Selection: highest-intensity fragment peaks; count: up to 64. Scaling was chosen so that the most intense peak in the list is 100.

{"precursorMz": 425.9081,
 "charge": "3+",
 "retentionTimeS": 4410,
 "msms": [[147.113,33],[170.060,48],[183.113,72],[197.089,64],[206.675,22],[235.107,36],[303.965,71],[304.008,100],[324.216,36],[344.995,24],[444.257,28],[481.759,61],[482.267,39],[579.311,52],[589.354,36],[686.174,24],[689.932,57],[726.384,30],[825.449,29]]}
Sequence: LTVHVFPSFTK
Posterior probability: 99%
Alternative assignments: none found
Modifications: none | Calculated mass: 1274.7023 Da | Error: +0.1 ppm | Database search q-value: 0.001 | Species: Bos taurus | Observed mass: 1274.702 Da
Identified fragments:
147.113	y1
481.759	y8++
482.267	y4
579.311	y5
726.384	y6
825.449	y7

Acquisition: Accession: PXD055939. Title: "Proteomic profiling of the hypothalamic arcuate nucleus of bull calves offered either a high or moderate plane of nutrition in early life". The analysed material came from Bos taurus. Experimental condition: material: hypothalamic arcuate nucleus. The peptides result from digestion with trypsin. Which instrument and fragmentation? Q Exactive HF and HCD.